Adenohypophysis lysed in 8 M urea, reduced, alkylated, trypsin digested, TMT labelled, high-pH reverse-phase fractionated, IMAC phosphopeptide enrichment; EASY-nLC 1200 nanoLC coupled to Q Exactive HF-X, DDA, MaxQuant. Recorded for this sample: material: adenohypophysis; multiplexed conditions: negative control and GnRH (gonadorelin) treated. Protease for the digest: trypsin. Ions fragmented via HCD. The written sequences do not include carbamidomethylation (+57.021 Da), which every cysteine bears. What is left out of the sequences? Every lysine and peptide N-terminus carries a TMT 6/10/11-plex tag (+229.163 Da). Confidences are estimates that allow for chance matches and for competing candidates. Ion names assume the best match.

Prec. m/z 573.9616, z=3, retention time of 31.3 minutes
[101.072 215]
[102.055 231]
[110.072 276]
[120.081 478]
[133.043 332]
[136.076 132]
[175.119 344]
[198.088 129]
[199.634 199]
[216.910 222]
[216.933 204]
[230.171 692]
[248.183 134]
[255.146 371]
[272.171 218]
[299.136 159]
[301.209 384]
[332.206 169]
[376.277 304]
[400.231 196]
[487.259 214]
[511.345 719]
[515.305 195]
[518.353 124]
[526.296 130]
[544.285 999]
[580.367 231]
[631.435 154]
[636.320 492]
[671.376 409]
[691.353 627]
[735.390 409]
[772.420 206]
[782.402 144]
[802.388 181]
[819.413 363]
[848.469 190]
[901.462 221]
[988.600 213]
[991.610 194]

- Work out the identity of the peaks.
  101.072 imm. Q | 102.055 imm. E | 120.081 imm. F | 133.043 imm. C(cam) | 175.119 y1 | 230.171 whole tag | 255.146 y2-NH3 | 272.171 y2 | 301.209 b1 | 400.231 y4 | 487.259 y5 | 511.345 b3 | 544.285 y6 | 671.376 b4 | 691.353 y7 | 772.420 b5 | 802.388 y8-NH3 | 819.413 y8 | 901.462 b6

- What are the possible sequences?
  APLCTEQFGSGAPR, 0.99

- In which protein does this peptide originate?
  RUS family member 1 (Rusf1, Q499P8), residues 9 to 22 (shared; other genes: 1).

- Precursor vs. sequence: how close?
  Error +1.0 ppm vs. calculated m/z 573.9610.

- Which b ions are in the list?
  b1, b3, b4, b5 and b6.

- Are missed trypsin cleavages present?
  No, none.